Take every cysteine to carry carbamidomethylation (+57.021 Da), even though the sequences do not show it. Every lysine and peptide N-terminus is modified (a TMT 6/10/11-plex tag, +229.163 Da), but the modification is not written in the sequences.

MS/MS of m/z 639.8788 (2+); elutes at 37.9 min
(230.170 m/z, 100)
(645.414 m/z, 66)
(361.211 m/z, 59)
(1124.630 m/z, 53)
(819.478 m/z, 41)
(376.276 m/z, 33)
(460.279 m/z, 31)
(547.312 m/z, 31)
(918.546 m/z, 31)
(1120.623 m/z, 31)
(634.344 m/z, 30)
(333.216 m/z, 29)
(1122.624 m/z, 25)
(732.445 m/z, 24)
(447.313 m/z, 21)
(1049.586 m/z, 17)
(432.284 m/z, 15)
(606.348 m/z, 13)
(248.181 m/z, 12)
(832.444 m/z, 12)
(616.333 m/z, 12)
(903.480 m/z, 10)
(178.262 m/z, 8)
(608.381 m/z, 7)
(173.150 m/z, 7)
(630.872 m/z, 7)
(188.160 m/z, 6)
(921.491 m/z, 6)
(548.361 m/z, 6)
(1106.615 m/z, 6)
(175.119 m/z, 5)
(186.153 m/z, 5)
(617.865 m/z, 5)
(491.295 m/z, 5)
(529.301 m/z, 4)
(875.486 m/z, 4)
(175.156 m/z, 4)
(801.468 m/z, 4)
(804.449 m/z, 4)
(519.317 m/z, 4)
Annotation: 376.28 (y1), 447.31 (y2), 548.36 (y3), 645.41 (y4), 732.45 (y5), 819.48 (y6), 918.55 (y7), 361.21 (b1), 460.28 (b2), 547.31 (b3), 634.34 (b4), 832.44 (b6), 903.48 (b7), 801.47 (y6-18), 529.30 (b3-18), 616.33 (b4-18), 333.22 (a1), 432.28 (a2), 519.32 (a3), 606.35 (a4), 804.45 (a6), 875.49 (a7), 630.87 (parent-18^2), 230.17 (intact tag)
Rank 1: MVSSPTAK
Estimated probability: 99%
Runners-up: -
PTMs: only the fixed ones; Error: +0.9 ppm; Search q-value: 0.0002

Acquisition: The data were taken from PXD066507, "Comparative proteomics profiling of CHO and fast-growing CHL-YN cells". The sample was sourced from Cricetulus griseus. The study compares the proteomes of antibody-producing Chinese hamster lung (CHL-YN) cells, antibody-producing CHO-K1 cells and Chinese hamster lung tissue. The aim is to find which features of the fast-growing CHL-YN host come from the tissue and which are unique to the cell line. Biological triplicates of each group were TMT10plex-labelled, pooled and fractionated into 24 fractions, so each run holds all groups. The sample: tmt channels: CHO-K1-IgG cells, CHL-YN-IgG cells, lung tissue (triplicates); fraction: 12. Cleaved with trypsin. Tandem mass spectra were obtained on Orbitrap Fusion Lumos by means of HCD fragmentation.